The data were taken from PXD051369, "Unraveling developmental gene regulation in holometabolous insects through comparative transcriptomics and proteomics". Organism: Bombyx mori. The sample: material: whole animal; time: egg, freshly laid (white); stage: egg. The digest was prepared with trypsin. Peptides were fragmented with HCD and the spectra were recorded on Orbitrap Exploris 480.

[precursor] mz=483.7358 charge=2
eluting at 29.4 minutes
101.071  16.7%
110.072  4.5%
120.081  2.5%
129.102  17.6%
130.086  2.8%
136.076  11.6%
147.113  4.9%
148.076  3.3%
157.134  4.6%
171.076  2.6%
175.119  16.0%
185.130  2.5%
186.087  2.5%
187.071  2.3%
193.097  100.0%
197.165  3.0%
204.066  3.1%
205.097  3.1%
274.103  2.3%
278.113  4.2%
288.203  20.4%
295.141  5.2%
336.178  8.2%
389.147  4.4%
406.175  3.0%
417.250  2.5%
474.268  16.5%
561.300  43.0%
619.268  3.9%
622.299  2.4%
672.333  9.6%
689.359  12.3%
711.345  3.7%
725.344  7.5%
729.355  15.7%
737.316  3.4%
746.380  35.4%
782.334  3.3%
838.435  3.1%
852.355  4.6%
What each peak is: 175.12: y1 +R, 288.20: y2 +I, 417.25: y3 +E, 474.27: y4 +G, 561.30: y5 +S, 689.36: y6 +Q, 746.38: y7 +G, 278.11: b2 +[+57.0215]-YG, 406.18: b3 +Q, 672.33: y6-NH3, 336.18: y6-H2O^2, 729.36: y7-NH3, 389.15: b3-NH3, 193.10: a1, 186.09: GQ internal, 187.07: GE internal, 274.10: SGE internal, 101.07: immonium Q, 136.08: immonium Y
Candidates: {"[+57.0215]-YGQSGEIR": 0.80, "something else": 0.20}